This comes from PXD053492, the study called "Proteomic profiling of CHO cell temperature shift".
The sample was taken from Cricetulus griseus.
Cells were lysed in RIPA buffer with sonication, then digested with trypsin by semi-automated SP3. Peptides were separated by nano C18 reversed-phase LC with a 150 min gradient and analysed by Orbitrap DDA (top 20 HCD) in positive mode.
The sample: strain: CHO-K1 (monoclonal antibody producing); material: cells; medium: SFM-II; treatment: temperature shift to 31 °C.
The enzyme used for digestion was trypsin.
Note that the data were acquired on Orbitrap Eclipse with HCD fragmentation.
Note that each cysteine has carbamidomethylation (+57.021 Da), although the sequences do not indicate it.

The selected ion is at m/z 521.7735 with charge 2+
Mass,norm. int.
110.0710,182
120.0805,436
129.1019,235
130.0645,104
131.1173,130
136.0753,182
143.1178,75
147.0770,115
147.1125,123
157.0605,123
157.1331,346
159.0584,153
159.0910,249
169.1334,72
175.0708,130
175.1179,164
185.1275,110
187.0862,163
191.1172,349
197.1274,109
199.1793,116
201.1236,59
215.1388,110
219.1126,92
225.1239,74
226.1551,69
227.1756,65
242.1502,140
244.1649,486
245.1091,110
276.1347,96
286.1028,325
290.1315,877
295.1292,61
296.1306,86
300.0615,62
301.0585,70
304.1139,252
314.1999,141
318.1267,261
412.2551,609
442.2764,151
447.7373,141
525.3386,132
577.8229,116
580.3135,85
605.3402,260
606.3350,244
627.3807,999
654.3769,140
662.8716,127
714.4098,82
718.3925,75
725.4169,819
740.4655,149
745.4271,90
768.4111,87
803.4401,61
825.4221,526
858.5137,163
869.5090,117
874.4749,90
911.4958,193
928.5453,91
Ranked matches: {"MWAEIPAPK": "99%"}
Mods: none | Formula: C49H75N11O12S | Calculated monoisotopic mass: 1041.5317 Da | Error: +0.7 ppm | Cleavages seen: 7 of 8 | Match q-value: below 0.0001 | Measured neutral mass: 1041.532 Da
Annotated peaks: 290.1315 a2 | 725.4169 y7 | 412.2551 y4 | 244.1649 y2 | 318.1267 b2 | 159.0910 imm W | 129.1019 y1-H2O | 911.4958 y8 | 447.7373 y8-NH3 2+ | 654.3769 y6 | 525.3386 y5 | 147.1125 y1 | 226.1551 y2-H2O